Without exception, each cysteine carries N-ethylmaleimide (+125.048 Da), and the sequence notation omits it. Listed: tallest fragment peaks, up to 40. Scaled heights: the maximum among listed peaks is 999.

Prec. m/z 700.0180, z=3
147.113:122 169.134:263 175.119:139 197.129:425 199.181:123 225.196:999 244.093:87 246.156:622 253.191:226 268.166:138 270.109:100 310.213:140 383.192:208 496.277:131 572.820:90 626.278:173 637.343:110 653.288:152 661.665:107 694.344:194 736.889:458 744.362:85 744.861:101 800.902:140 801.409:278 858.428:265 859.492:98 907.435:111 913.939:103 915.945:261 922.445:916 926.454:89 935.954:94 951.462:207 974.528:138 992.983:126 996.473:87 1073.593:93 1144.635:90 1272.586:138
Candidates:
#1 (+26)-LGADNEAQEAVDTLRAEAAK (confidence 75%)
#2 other (confidence 25%)
Observed mass: 2097.032 Da
Annotated peaks:
y14++: 736.89
b2: 197.13
y15++: 801.41
y16++: 858.43
a2: 169.13
y17++: 915.95
b4: 383.19
y18++: 951.46
prec-NH3+++: 694.34
b6: 626.28
y9: 974.53
b3: 268.17
y1: 147.11
y17-NH3++: 907.44
y12++: 637.34
y8: 859.49
y10: 1073.59
y11++: 572.82
y11: 1144.64
internal-NE: 244.09

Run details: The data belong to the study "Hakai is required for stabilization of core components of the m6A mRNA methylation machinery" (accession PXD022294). Derived from Drosophila melanogaster. S2R+ cells depleted by dsRNA over 6 days, MG132 for 6 h before RIPA lysis; SILAC heavy/light lysates mixed 1:1, in-gel trypsin digestion, C18 StageTips; LC-MS/MS on Q Exactive Plus, MaxQuant quantification. Conditions of this sample: strain: S2R+; material: cells; genotype: control knockdown (lacZ dsRNA). The peptides come from proteins digested with trypsin. Setup: Q Exactive Plus, HCD.